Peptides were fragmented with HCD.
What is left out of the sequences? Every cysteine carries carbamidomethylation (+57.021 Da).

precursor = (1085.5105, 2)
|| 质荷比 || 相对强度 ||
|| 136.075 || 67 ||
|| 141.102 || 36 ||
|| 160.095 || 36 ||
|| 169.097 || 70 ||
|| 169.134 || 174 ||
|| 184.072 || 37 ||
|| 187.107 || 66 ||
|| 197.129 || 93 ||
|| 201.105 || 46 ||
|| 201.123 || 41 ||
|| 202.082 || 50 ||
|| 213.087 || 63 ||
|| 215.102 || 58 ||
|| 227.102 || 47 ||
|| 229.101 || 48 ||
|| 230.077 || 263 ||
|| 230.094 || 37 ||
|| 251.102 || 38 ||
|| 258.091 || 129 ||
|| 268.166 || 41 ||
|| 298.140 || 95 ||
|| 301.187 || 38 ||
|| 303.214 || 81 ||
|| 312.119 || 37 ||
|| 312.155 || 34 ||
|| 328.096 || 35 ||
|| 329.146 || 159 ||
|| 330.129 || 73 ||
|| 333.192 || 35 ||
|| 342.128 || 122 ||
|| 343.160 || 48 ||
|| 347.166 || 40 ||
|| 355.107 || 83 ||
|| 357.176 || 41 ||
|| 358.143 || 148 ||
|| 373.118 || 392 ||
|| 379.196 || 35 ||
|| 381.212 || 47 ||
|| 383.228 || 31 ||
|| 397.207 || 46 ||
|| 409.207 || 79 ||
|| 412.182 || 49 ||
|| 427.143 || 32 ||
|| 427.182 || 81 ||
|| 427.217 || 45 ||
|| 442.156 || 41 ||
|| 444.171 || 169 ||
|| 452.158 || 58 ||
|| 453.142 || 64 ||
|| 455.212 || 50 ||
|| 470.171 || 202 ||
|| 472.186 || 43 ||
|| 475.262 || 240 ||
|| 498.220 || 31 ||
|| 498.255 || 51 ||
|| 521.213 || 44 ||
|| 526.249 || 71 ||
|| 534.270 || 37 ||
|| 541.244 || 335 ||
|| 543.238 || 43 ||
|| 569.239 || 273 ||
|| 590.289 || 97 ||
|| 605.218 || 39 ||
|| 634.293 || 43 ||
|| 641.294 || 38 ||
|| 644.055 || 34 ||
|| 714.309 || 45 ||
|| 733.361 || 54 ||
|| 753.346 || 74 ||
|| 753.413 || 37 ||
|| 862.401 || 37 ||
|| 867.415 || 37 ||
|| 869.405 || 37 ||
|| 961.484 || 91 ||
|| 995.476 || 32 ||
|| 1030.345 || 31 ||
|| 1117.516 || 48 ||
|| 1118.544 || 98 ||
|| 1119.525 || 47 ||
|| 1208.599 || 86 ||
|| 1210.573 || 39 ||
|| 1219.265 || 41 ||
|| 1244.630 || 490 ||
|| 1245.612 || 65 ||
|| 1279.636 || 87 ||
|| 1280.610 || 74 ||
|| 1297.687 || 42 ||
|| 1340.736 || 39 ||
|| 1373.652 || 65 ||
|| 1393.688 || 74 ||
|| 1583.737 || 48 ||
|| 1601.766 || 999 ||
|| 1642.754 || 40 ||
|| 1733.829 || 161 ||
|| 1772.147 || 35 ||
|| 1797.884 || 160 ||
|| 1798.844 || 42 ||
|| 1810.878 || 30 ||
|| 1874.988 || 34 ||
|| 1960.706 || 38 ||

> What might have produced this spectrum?
1. CPDPVPMEPSVVEVICERG | 90%

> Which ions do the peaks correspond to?
230.094 is a2+ | 258.091 is b2+ | 312.155 is internal-DPV | 355.107 is b3-H2O+ | 358.143 is internal-PME | 373.118 is b3+ | 383.228 is internal-PSVV | 409.207 is internal-PDPV | 452.158 is b4-H2O+ | 470.171 is b4+ | 521.213 is y4+ | 541.244 is a5+ | 569.239 is b5+ | 634.293 is y5+ | 641.294 is internal-PMEPSV | 733.361 is y6+ | 862.401 is y7+ | 961.484 is y8+ | 1244.630 is y11+ | 1601.766 is y14+ | 1797.884 is y16+

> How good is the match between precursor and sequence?
Calculation gives m/z 1085.5025, hence an error of +7.4 ppm.

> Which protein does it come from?
Vacuolar protein sorting-associated protein 51 homolog (VPS51, Q9UID3), residues 764 to 782.